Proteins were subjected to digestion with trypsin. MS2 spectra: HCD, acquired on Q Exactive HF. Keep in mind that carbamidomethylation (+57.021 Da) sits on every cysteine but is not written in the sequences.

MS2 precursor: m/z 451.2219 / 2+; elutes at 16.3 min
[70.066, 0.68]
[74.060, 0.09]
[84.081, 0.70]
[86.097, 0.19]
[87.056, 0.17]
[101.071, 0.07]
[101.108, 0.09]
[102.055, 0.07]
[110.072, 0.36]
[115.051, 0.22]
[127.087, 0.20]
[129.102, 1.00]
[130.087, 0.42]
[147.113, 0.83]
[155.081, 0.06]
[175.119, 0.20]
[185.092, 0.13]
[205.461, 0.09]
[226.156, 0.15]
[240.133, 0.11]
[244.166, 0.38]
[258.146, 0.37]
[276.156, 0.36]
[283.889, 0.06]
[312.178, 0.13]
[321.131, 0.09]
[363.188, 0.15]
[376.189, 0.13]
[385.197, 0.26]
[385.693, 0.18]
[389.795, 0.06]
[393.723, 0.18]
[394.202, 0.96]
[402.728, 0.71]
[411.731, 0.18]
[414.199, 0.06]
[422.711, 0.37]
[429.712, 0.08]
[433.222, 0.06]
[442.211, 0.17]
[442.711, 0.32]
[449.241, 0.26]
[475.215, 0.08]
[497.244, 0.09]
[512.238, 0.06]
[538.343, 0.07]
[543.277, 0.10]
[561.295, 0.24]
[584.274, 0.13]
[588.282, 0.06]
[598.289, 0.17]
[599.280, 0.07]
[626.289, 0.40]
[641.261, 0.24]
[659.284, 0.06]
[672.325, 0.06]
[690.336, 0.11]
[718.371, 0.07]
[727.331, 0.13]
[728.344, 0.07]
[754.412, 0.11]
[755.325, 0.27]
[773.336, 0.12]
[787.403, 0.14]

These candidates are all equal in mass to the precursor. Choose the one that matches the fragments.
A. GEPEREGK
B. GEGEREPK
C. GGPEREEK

Answer: C

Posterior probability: 99%
Fragment annotation:
- y1, 147.113
- y2, 276.156
- y4, 561.295
- y5, 690.336
- y6, 787.403
- y6^2, 394.202
- y7^2, 422.711
- b2, 115.051
- b5, 497.244
- b6, 626.289
- b7, 755.325
- y1-H2O, 129.102
- y1-NH3, 130.087
- y2-H2O, 258.146
- y5-H2O, 672.325
- y6-H2O^2, 385.197
- y6-NH3^2, 385.693
- y7-NH3^2, 414.199
- a2, 87.056
- a7, 727.331
- parent-H2O^2, 442.211
- parent-NH3^2, 442.711
- int(GP-CO), 127.087
- int(GP), 155.081
- immonium P, 70.066
- immonium K-NH3, 84.081
- immonium K, 101.108
- immonium E, 102.055